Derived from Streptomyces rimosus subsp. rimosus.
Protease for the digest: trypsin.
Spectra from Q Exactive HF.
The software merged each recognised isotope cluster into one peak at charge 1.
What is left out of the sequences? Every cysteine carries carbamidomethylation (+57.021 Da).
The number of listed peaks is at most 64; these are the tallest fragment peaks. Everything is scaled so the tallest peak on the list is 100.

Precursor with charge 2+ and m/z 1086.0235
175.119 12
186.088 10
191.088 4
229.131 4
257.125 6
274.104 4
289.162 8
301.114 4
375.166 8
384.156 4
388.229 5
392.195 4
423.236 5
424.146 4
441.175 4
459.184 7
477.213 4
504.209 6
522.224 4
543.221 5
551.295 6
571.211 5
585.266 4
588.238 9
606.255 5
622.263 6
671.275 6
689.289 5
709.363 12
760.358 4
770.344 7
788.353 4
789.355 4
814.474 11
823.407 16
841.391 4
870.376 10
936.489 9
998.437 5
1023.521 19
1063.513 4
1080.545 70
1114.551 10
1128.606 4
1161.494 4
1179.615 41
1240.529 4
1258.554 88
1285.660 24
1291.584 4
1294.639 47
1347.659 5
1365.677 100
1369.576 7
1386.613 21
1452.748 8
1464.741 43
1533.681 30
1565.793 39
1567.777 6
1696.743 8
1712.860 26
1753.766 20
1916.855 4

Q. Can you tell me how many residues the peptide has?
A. It has 21 residues.

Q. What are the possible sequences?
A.
- GQDGTFTVADVGSLNGTYVNR	99%

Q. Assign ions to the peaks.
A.
175.119 y_1
186.088 b_2
274.104 DGT internal
289.162 y_2
301.114 b_3
388.229 y_3
441.175 b_5-18
459.184 b_5
551.295 y_4
588.238 b_6-18
606.255 b_6
689.289 b_7-18
709.363 y_6
788.353 b_8-18
789.355 b_8-18 13C
823.407 y_7
936.489 y_8
1023.521 y_9
1063.513 y_10-17
1080.545 y_10
1179.615 y_11
1294.639 y_12
1347.659 y_13-18
1365.677 y_13
1464.741 y_14
1565.793 y_15
1712.860 y_16

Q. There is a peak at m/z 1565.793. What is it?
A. Assignment for m/z 1565.793: y_15, i.e. the last 15 residues (TVADVGSLNGTYVNR), charge 1+.

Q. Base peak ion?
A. The identity of the m/z 1365.677 peak is y_13: the last 13 residues (ADVGSLNGTYVNR), charge 1+.

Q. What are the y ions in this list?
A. y1, y2, y3, y4, y6, y7, y8, y9, y10, y11, y12, y13, y14, y15 and y16.

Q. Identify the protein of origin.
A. Glycogen accumulation regulator GarA (garA, A0ABY3ZBN6), residues 202 to 222.